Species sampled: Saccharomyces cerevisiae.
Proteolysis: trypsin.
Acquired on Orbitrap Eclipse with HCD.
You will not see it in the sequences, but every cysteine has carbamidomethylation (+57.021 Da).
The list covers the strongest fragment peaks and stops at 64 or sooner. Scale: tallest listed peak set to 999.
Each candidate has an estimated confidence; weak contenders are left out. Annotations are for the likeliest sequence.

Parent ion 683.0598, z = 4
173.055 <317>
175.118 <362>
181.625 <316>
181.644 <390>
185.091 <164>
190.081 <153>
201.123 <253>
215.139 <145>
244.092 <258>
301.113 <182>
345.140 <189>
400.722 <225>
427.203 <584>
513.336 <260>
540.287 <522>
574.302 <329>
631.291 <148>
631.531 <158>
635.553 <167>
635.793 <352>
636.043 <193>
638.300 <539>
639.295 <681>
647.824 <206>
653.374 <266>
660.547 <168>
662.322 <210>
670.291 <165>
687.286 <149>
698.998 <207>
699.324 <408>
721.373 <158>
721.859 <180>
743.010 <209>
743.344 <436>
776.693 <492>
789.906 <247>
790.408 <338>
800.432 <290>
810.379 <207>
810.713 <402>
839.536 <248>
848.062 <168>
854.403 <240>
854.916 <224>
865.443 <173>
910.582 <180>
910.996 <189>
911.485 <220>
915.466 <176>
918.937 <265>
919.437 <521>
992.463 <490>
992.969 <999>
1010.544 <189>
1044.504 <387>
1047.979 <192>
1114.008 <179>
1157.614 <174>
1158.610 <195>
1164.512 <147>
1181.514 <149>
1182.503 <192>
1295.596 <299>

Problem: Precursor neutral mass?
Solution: 2728.210 Da [(m/z − 1.00728) × 4].

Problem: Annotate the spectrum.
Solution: 173.055 is b2; 175.118 is y1; 301.113 is b3; 345.140 is int DQT; 400.722 is y6^2+; 427.203 is y3; 540.287 is y4; 647.824 is y10^2+; 653.374 is y5; 721.373 is y11^2+; 743.010 is y17^3+; 743.344 is y17^3+ 13C; 776.693 is y18^3+; 789.906 is y12^2+; 790.408 is y12^2+ 13C; 800.432 is y6; 810.379 is y19^3+; 810.713 is y19^3+ 13C; 854.403 is y13^2+; 915.466 is y7; 918.937 is y14^2+; 919.437 is y14^2+ 13C; 992.463 is y15^2+; 992.969 is y15^2+ 13C; 1044.504 is y8; 1047.979 is y16-17^2+; 1114.008 is y17^2+; 1157.614 is y9; 1158.610 is y9 13C

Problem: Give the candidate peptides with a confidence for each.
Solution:
1) GDQTTDQFEEHFHIEDFLIHDR (confidence 0.99)